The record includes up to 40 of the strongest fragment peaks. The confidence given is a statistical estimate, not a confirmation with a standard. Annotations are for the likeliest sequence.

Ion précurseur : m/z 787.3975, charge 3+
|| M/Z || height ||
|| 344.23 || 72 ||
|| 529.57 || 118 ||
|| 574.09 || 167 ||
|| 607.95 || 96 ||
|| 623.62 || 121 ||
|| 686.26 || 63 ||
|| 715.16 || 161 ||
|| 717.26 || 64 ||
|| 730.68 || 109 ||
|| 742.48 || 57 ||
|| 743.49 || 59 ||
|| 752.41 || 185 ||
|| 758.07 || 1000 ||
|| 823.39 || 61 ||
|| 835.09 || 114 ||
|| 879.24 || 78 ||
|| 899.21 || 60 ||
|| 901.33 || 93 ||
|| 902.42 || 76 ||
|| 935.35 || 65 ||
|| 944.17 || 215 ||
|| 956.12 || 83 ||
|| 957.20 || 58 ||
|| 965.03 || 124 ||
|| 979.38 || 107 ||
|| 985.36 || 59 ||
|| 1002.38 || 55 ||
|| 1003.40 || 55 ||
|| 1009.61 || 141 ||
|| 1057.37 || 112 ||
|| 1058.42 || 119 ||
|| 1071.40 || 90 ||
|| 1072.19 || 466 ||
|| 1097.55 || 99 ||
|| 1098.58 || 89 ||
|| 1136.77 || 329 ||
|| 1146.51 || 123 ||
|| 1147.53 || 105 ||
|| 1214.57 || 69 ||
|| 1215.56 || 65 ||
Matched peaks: 344.23 b3 | 574.09 y10(2+) | 607.95 b11(2+) | 623.62 y11(2+) | 717.26 b6 | 730.68 y13(2+) | 879.24 y16(2+) | 901.33 b8 | 979.38 b17(2+) | 1002.38 b9 | 1071.40 b19(2+) | 1097.55 b10-18 | 1146.51 y10 | 1147.53 y10+i | 1214.57 b11 | 1215.56 b11+i
What it could be:
  DDLMELALTIVPFFLTHNAEA (near certain)
Modifications: none | Elemental formula: C108H166N24O33S | Calculated monoisotopic mass: 2359.1770 Da | Precursor mass error: -2.7 ppm | Cleavages seen: 9 of 20 | From protein: 26S proteasome regulatory subunit rpn1 (rpn1, P87048) | Protein's organism: Schizosaccharomyces pombe | Residues whose order the peaks leave open: D1-L3, M4-E5, A7-L8, P12-H17, N18-A19, E20-A21

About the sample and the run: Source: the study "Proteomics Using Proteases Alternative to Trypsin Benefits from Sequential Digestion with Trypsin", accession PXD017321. The sample originates from Schizosaccharomyces pombe OY26. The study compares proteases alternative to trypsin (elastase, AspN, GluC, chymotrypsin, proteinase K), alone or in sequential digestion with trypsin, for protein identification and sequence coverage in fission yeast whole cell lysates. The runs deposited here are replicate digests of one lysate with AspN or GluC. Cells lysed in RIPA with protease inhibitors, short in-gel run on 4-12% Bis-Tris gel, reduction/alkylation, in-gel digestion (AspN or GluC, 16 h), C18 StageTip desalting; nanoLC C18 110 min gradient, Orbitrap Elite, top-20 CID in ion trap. Proteolytic enzyme: Asp-N. Instrument: LTQ Orbitrap Elite, CID. The fragment scans are low resolution (about ±0.5 m/z).